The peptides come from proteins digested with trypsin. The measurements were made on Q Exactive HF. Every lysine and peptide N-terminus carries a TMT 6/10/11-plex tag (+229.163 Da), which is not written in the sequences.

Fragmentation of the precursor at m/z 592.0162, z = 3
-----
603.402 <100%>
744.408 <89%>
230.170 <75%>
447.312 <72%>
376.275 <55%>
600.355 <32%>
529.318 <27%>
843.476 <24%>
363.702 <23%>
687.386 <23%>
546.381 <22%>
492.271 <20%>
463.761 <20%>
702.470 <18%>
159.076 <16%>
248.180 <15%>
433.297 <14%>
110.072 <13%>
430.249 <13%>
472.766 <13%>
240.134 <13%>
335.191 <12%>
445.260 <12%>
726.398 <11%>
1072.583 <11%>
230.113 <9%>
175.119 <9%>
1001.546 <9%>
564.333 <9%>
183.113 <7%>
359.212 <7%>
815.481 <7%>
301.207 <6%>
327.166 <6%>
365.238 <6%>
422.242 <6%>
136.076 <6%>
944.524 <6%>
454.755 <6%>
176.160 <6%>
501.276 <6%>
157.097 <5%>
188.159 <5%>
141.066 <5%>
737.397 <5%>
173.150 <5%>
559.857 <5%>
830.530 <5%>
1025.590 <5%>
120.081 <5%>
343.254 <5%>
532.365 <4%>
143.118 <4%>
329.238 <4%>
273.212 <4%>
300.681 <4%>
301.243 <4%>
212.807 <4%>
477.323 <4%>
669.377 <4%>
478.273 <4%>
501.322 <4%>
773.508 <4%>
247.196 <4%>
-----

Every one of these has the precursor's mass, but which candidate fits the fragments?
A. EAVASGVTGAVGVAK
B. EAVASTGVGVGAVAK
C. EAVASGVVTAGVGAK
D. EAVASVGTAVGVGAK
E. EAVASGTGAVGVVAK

(A)
Count of matched b and y ions: 17 for A, 12 for B, 10 for C, 11 for D and 11 for E.

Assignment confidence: 0.99
Assignments:
y1	376.275
y2	447.312
y3	546.381
y4	603.402
y5	702.470
y6	773.508
y7	830.530
b1	359.212
b2	430.249
b3	529.318
b4	600.355
b5	687.386
b6	744.408
b7	843.476
b8	944.524
b9	1001.546
b10	1072.583
b5-H2O	669.377
b6-H2O	726.398
a3	501.322
a7	815.481
AS-H2O internal	141.066
GV internal	157.097
AS internal	159.076
TGA internal	230.113
whole tag	230.170